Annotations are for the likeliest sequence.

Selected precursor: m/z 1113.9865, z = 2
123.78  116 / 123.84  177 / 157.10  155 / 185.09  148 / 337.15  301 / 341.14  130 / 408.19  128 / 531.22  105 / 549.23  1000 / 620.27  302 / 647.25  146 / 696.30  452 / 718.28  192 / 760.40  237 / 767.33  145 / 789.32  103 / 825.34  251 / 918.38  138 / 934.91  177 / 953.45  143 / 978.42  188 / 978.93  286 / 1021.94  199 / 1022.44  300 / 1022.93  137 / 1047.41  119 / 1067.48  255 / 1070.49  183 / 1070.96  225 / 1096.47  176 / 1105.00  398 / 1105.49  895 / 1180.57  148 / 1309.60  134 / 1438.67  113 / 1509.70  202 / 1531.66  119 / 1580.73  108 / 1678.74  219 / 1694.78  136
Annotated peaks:
y3 +SCK	337.15
y5 +PD	549.23
y6 +F	696.30
y7 +E	825.34
y8 +K	953.45
y9 +N	1067.48
y10 +I	1180.57
y11 +E	1309.60
y12 +E	1438.67
y13 +A	1509.70
y14 +A	1580.73
y16 +GG	1694.78
y17++ +C(pam)	934.91
y18++ +S	978.42
y19++ +S	1021.94
y20++ +P	1070.49
b2 +SP	185.09
b7	647.25
b8 +A	718.28
b9 +A	789.32
b10 +E	918.38
b11 +E	1047.41
b15	1531.66
b16 +F	1678.74
y5-H2O	531.22
b4-H2O	341.14
a2	157.10
precursor-H2O++	1105.00
precursor-NH3++	1105.49
y18++ 13C	978.93
y19++ 13C	1022.44
Best match: SPSSC(pam)GGAAEEINKEFPDSCK - fairly confident, 90%
Theoretical neutral mass: 2225.9569 Da; Error: +0.7 ppm; Intensity explained: 82%; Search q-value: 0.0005; Organism: Akkermansia muciniphila; Observed mass: 2225.958 Da

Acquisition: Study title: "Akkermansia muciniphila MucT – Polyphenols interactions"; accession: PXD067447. Sample origin: Akkermansia muciniphila ATCC BAA-835. Sample conditions: strain: MucT (ATCC BAA-835); material: cells; medium: basal medium; treatment: vehicle control; time: 12 h. Proteolysis was carried out with trypsin. Precursors were fragmented using HCD; instrument: Orbitrap Exploris 480.